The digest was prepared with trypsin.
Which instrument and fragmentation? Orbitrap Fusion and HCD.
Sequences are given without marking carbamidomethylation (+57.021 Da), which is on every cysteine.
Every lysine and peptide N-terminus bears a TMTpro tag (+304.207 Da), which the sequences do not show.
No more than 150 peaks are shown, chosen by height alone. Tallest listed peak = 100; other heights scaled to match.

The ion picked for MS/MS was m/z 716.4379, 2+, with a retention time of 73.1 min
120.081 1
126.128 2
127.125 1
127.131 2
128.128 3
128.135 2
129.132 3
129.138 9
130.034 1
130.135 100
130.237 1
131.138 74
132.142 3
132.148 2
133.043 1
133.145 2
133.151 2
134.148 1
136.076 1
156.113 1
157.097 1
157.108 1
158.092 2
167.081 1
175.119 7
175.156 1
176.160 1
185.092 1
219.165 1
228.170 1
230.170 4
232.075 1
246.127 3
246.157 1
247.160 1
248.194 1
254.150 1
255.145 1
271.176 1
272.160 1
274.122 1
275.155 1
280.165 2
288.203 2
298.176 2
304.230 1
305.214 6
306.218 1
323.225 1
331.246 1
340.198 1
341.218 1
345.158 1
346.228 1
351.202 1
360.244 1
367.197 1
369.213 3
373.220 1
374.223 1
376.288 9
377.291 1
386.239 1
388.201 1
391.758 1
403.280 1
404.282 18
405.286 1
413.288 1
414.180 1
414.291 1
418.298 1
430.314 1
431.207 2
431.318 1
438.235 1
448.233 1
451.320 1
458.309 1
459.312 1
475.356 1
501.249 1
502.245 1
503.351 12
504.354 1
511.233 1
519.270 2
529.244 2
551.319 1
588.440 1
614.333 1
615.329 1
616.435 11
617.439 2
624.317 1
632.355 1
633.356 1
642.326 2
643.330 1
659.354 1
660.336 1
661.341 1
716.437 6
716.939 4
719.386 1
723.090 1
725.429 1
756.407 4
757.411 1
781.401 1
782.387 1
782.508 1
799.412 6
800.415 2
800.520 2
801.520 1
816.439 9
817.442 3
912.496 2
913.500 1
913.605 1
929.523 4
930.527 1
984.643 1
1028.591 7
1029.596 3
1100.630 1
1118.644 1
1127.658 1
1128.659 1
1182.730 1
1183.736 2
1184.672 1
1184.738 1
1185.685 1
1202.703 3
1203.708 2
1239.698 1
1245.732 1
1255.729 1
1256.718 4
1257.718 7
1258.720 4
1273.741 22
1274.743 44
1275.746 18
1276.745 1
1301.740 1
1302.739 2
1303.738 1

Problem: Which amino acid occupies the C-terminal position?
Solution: Arginine, written R.

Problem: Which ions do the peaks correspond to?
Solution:
| m/z | ion |
|---|---|
| 126.128 | reporter |
| 127.125 | reporter |
| 127.131 | reporter |
| 128.128 | reporter |
| 128.135 | reporter |
| 129.132 | reporter |
| 129.138 | reporter |
| 130.135 | reporter |
| 131.138 | reporter |
| 132.142 | reporter |
| 132.148 | reporter |
| 133.043 | immonium C(cam) |
| 133.145 | reporter |
| 133.151 | reporter |
| 134.148 | reporter |
| 157.097 | PS-CO internal |
| 157.108 | y1-H2O |
| 158.092 | y1-NH3 |
| 167.081 | PS-H2O internal |
| 175.119 | y1 |
| 185.092 | PS internal |
| 232.075 | AC internal |
| 246.127 | CL-CO internal |
| 254.150 | SLA-H2O internal |
| 271.176 | y2-NH3 |
| 272.160 | SLA internal |
| 274.122 | CL internal |
| 280.165 | LPS-H2O internal |
| 288.203 | y2 |
| 298.176 | LPS internal |
| 305.214 | cleaved tag |
| 306.218 | cleaved tag M+1 |
| 345.158 | LAC internal |
| 369.213 | PSLA internal |
| 376.288 | a1 |
| 377.291 | a1 M+1 |
| 404.282 | b1 |
| 405.286 | b1 M+1 |
| 431.207 | y3-NH3 |
| 448.233 | y3 |
| 475.356 | a2 |
| 502.245 | y4-NH3 |
| 503.351 | b2 |
| 504.354 | b2 M+1 |
| 519.270 | y4 |
| 529.244 | PSLAC internal |
| 588.440 | a3 |
| 615.329 | y5-NH3 |
| 616.435 | b3 |
| 617.439 | b3 M+1 |
| 632.355 | y5 |
| 633.356 | y5 M+1 |
| 642.326 | PSLACL internal |
| 643.330 | PSLACL internal M+1 |
| 716.437 | parent++ |
| 716.939 | parent++ M+1 |
| 719.386 | y6 |
| 782.508 | b5-H2O |
| 799.412 | y7-NH3 |
| 800.415 | y7-NH3 M+1 |
| 800.520 | b5 |
| 801.520 | b5 M+1 |
| 816.439 | y7 |
| 817.442 | y7 M+1 |
| 912.496 | y8-NH3 |
| 913.500 | y8-NH3 M+1 |
| 913.605 | b6 |
| 929.523 | y8 |
| 930.527 | y8 M+1 |
| 984.643 | b7 |
| 1028.591 | y9 |
| 1029.596 | y9 M+1 |

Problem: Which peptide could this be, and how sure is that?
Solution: VVLPSLACLR - very high

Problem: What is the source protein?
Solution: 1-phosphatidylinositol 4,5-bisphosphate phosphodiesterase beta-1 (Plcb1, P10687), residues 737 to 746.

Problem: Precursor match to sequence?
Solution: The calculated m/z comes out at 716.4375, for an error of +0.6 ppm.

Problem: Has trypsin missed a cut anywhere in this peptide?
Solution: No, none.